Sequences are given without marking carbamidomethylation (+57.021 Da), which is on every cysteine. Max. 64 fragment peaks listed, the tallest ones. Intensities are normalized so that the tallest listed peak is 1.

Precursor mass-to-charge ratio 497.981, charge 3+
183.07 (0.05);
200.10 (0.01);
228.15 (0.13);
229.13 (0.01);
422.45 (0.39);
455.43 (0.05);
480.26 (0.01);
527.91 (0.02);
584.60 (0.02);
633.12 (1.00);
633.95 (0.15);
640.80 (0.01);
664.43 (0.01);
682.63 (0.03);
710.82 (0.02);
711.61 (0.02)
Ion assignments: 633.12 -> y11^2+, 422.45 -> y11^3+, 682.63 -> y12^2+, 455.43 -> y12^3+, 228.15 -> b3
Candidate: AGVPLIEIVTKPVR
How sure: 0.90
Bond coverage: 2 of 13; Order not fixed by the main ion series: A1-G2, P4-R14

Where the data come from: Sample source (organism): Cutibacterium granulosum DSM 20700. Proteins were digested with trypsin. Fragmentation by CID; spectra measured on Orbitrap Fusion Lumos. Fragment m/z values are accurate only to about 0.5.